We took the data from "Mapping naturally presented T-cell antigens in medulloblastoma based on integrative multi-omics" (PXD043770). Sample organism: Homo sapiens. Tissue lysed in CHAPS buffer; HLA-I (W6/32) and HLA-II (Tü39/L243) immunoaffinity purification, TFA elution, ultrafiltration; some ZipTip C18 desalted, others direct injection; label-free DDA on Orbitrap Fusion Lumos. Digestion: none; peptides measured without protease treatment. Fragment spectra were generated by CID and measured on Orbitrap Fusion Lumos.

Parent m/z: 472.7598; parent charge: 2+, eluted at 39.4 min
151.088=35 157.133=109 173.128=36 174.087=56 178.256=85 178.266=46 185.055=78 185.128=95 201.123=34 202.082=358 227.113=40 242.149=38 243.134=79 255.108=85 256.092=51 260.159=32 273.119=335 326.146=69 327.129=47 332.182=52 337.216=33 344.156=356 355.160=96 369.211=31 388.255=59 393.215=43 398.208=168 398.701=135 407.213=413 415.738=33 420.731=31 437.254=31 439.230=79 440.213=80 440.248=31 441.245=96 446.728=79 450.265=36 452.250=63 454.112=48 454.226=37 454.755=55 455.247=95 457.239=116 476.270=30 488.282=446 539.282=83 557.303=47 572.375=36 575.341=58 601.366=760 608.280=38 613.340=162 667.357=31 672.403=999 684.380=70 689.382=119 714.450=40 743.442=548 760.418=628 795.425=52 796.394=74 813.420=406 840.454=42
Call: NSAAIRAEI
Estimated confidence: very strong, 99%
Competing matches: none
Calculated mass: 943.5087 Da; Mass error: -3.9 ppm; Matched intensity: 70%; Bonds covered: 8 of 8; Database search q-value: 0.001
Peak identities: 174.087 [a2], 185.055 [b2-NH3], 202.082 [b2], 243.134 [y2-H2O], 255.108 [b3-H2O], 256.092 [b3-NH3], 273.119 [b3], 326.146 [b4-H2O], 327.129 [b4-NH3], 332.182 [y3], 344.156 [b4], 398.208 [b8-H2O^2], 398.701 [b8-NH3^2], 407.213 [b8^2], 415.738 [y8^2], 439.230 [b5-H2O], 440.213 [b5-NH3], 457.239 [b5], 488.282 [y4], 601.366 [y5], 613.340 [b6], 667.357 [b7-NH3], 672.403 [y6], 684.380 [b7], 743.442 [y7], 796.394 [b8-NH3], 813.420 [b8]
Looks chimeric with: ALANVSIEK (2+, m/z 472.77): 185.128 [b2], 476.270 [y4], 575.341 [y5], 689.382 [y6], 760.418 [y7]